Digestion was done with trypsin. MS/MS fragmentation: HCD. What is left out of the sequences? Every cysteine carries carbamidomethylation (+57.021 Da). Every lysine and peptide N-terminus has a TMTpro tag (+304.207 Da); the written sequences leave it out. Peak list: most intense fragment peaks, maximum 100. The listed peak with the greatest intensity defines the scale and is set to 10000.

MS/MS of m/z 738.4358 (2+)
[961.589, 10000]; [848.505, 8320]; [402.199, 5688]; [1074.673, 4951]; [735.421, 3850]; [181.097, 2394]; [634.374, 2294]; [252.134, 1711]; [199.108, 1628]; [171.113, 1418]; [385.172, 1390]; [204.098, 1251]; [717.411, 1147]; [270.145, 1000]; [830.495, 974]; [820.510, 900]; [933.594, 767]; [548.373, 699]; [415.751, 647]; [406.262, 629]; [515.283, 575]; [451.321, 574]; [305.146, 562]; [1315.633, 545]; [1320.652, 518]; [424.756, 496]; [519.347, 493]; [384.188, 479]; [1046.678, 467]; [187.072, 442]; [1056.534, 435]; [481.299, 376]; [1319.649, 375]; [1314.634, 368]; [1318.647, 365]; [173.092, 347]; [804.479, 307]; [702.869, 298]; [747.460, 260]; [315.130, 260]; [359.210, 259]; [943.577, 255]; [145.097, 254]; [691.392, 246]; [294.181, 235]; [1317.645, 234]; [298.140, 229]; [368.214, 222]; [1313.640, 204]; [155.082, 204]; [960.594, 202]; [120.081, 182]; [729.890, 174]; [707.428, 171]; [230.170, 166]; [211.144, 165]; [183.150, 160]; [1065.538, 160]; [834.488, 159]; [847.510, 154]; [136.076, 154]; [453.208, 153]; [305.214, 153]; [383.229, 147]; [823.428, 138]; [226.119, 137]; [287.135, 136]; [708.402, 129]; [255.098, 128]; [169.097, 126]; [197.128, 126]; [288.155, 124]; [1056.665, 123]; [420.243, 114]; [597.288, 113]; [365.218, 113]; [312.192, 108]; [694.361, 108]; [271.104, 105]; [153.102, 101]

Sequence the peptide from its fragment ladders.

Precursor neutral mass is 1474.857 Da (m/z 738.4358, charge state 2+).

Reading from the C-terminal end, the y series starts at water plus a proton (19.018):
y2 204.098: +185.080 = a gap that fits A + N, or G + Q (order open)
y3 305.146: +101.048 = T
y4 402.199: +97.053 = P
y5 515.283: +113.084 = L/I
Between the last y ion and the whole peptide (MH+): 960.58 = an unassigned stretch

For the b series, read from the N-terminus and start from a proton (1.007):
b1 406.262: +405.255 = T with the terminal +304.21
b2 519.347: +113.085 = L/I
b3 634.374: +115.027 = D
b4 735.421: +101.047 = T
b5 848.505: +113.084 = L/I
b6 961.589: +113.084 = L/I
b7 1074.673: +113.084 = L/I

Reading, N- to C-terminus: TLDTLLLPT{185.080} (unresolved stretches are given as masses). I and L are not distinguished.

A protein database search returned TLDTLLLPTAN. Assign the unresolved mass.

AN accounts for the 185.080 gap (calc. 185.080).
Total: 1474.857 Da calculated, 1474.857 Da from the precursor.

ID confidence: firm
Ions assigned: y2 204.098, y3 305.146, y4 402.199, y5 515.283, b1 406.262, b2 519.347, b3 634.374, b4 735.421, b5 848.505, b6 961.589, b7 1074.673, y2-NH3 187.072, y3-H2O 287.135, y4-H2O 384.188, y4-NH3 385.172, b4-H2O 717.411, b5-H2O 830.495, b6-H2O 943.577, b7-H2O 1056.665, a4 707.428, a5 820.510, a6 933.594, a7 1046.678, internal-TA-CO 145.097, internal-TA-H2O 155.082, internal-PT-CO 171.113, internal-TA 173.092, internal-PT-H2O 181.097, internal-LP-CO 183.150, internal-PT 199.108, internal-LP 211.144, internal-PTA-H2O 252.134, internal-PTA 270.145, internal-LPT-H2O 294.181, internal-LPT 312.192, internal-LPTA 383.229, cleaved tag 305.214